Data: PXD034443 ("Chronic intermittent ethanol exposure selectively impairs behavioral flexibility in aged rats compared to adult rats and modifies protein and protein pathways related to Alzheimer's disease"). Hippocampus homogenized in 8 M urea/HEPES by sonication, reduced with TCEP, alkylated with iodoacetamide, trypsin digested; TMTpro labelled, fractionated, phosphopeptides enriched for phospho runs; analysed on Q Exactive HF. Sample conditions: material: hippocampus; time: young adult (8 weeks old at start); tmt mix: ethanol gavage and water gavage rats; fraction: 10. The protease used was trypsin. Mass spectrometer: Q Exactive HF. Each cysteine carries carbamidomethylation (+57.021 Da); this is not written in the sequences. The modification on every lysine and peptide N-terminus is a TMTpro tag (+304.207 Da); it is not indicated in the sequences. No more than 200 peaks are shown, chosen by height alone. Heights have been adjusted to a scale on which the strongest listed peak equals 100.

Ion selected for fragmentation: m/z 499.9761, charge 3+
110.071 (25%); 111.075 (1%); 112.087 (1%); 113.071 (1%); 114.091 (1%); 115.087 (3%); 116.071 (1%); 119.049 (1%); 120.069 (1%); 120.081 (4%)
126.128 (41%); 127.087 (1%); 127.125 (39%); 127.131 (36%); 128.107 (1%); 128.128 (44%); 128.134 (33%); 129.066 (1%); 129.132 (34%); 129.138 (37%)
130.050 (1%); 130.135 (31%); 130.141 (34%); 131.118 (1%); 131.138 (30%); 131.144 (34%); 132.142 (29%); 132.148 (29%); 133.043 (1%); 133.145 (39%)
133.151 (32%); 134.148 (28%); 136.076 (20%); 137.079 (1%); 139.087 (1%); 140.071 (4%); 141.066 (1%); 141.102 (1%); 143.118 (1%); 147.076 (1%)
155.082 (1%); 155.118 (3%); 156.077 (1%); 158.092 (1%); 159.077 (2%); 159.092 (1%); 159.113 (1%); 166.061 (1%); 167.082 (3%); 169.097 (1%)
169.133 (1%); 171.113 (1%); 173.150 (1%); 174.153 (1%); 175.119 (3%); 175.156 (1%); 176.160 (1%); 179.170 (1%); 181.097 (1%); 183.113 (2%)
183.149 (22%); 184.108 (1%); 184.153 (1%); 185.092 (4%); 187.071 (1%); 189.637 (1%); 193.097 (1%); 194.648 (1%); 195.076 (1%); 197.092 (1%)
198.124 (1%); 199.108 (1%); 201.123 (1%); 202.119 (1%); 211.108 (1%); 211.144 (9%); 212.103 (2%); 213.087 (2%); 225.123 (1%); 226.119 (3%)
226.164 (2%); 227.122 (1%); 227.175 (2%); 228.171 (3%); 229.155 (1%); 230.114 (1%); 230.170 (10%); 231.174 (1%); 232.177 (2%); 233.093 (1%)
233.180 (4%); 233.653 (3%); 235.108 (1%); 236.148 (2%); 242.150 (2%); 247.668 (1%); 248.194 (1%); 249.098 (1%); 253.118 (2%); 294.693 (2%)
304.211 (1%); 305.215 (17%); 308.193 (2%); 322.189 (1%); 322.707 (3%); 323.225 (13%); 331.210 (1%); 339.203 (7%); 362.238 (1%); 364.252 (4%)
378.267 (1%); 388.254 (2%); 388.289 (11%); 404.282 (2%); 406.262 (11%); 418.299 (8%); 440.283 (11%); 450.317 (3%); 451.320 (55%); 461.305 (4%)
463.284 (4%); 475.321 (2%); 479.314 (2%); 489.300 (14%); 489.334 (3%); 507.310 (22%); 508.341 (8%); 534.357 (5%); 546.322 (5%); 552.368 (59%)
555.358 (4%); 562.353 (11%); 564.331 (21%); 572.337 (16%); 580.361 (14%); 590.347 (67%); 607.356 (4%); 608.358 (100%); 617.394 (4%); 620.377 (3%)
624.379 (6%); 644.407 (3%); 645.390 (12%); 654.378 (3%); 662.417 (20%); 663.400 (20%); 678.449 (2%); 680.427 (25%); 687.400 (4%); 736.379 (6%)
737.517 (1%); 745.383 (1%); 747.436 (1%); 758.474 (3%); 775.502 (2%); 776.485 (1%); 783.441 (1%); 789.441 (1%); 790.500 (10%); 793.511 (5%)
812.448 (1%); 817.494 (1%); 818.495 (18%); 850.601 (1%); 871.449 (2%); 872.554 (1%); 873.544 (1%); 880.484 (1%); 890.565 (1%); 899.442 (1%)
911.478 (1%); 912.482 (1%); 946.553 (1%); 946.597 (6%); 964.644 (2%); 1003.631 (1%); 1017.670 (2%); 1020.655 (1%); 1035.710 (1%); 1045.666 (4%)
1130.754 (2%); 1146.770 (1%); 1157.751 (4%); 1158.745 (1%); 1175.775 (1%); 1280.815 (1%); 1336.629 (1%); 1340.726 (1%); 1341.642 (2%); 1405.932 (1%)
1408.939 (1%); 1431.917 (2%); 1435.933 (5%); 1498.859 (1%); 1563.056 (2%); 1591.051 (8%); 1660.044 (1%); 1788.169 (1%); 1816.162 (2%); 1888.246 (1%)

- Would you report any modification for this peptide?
  None.

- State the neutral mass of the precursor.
  The neutral mass is 1496.906 Da, from (m/z − 1.00728) × 3.

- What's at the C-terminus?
  Lysine (K).

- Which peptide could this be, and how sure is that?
    TTTPLQTK | confident, 99%

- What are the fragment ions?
  608.36 b3 | 590.35 b3-H2O | 552.37 y2 | 451.32 y1 | 128.13 tag reporter | 126.13 tag reporter | 127.13 tag reporter | 133.15 tag reporter | 129.14 tag reporter | 127.13 tag reporter | 131.14 tag reporter | 130.14 tag reporter | 129.13 tag reporter | 128.13 tag reporter | 133.15 tag reporter | 130.14 tag reporter | 131.14 tag reporter | 132.15 tag reporter | 132.14 tag reporter | 134.15 tag reporter | 680.43 y3 | 183.15 internal PL-CO | 507.31 b2 | 663.40 y3-NH3 | 662.42 y3-H2O | 818.50 b5 | 305.22 intact tag | 489.30 b2-H2O | 580.36 a3 | 406.26 b1 | 790.50 a5 | 211.14 internal PL | 339.20 internal PLQ | 793.51 y4 | 534.36 y2-H2O | 687.40 b4-H2O | 388.25 y4-H2O++ | 775.50 y4-H2O | 479.31 a2 | 212.10 internal QT-H2O | 226.16 y1++ | 242.15 internal LQ | 378.27 a1 | 184.15 internal PL-CO isotope | 776.49 y4-NH3 | 331.21 y6+++ | 890.57 y5 | 230.11 internal QT | 872.55 y5-H2O | 946.55 b6 | 171.11 internal TP-CO | 873.54 y5-NH3 | 181.10 internal TP-H2O | 199.11 internal TP | 202.12 internal QT-CO